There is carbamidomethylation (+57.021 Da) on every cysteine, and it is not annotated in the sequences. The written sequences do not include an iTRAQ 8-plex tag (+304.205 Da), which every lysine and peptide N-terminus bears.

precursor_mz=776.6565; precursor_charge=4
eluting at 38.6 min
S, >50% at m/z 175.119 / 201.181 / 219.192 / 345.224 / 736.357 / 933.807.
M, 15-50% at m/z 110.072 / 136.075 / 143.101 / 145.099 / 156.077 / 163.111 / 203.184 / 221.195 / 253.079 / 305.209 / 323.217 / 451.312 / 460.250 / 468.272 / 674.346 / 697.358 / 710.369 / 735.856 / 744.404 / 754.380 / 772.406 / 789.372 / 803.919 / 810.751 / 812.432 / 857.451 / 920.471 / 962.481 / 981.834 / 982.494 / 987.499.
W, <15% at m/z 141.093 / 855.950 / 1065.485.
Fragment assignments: y1 +R = 175.119; y3 +VA = 345.224; y4 +D = 460.250; y6 +VD = 674.346; y7 +D = 789.372; y9 +FE = 1065.485; y12 2+ +NVK = 855.950; b1 +Y = 468.272; b4 +GGQ = 710.369; b5 +F = 857.451; b10 2+ = 697.358; b11 2+ +N = 754.380; b12 2+ +V = 803.919; b15 3+ +KFE = 772.406; b16 3+ +D = 810.751; b19 3+ +VDD = 920.471; imm Y = 136.075
Peptide matches:
* YGGQFPARPDNVKFEDVDDVAR	99%
Mods: only the fixed ones | Elemental formula: C124[13C]14H211N37[15N]2O42 | Theoretical neutral mass: 3102.5984 Da | Intensity explained: 39% | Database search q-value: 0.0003 | Precursor neutral mass: 3102.597 Da

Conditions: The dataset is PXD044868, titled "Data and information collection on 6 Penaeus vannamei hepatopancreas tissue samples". Species: Penaeus vannamei. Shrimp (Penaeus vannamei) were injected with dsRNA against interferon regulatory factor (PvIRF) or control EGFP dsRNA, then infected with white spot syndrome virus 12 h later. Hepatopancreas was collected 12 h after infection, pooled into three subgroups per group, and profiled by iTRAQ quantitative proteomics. The sample: material: hepatopancreas; treatment: white spot syndrome virus infection; time: 12 h post infection. The enzyme used for digestion was trypsin. The experiment used Q Exactive HF as its mass spectrometer.